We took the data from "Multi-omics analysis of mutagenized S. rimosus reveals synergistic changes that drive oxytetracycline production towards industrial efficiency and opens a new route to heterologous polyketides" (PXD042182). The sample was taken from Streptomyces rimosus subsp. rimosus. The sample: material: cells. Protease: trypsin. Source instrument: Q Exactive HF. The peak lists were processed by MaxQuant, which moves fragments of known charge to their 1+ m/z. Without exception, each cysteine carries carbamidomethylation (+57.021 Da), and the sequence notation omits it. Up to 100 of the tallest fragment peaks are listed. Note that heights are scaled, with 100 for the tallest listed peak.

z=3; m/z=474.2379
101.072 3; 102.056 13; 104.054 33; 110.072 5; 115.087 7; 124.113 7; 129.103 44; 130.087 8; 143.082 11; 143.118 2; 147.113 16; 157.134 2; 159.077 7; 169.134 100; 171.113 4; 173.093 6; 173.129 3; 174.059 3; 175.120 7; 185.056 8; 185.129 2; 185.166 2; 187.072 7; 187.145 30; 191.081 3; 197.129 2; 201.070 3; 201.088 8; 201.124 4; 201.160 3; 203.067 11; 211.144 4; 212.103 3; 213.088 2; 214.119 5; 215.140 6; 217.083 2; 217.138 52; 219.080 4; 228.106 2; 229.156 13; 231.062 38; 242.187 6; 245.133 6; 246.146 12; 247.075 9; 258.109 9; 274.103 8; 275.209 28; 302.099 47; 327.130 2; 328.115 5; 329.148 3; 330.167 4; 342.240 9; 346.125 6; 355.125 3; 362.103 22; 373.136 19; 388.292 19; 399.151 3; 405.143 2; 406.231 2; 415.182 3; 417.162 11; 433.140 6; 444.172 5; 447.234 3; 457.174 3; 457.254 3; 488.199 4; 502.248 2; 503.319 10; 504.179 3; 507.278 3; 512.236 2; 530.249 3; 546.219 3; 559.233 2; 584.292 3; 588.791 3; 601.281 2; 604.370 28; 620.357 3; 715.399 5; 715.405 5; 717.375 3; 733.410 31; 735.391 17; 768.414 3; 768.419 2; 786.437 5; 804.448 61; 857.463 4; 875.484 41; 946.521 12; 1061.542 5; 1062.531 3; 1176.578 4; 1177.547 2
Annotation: y1 +K = 147.113, y2 +K = 275.209, y3 +I = 388.292, y4 +D = 503.319, y5 +T = 604.370, y6 +E = 733.410, y7 +A = 804.448, y8 +A = 875.484, y9 +A = 946.521, y10 +D = 1061.542, y11 +D = 1176.578, y11^2 = 588.791, b2 +LM = 245.133, b5 +DDA = 546.219, y1-H2O = 129.103, y1-NH3 = 130.087, y6-H2O = 715.399, y7-H2O = 786.437, b4-H2O = 457.174, a2 = 217.138, int AAA = 214.119, int DAA = 258.109, int DDA = 302.099, int ETD-H2O = 328.115, int DAAA = 329.148, int TDI = 330.167, int ETD = 346.125, int MDD = 362.103, int DDAA = 373.136, int AETD = 417.162, int MDDA = 433.140, imm(E) = 102.056, imm(M) = 104.054
Best match: LMDDAAAETDIKK (secure, 99%)
Formula: C59H101N15O23S
Calculated monoisotopic mass: 1419.6915 Da
Error: +0.2 ppm
Intensity explained: 55%
Neutral mass: 1419.692 Da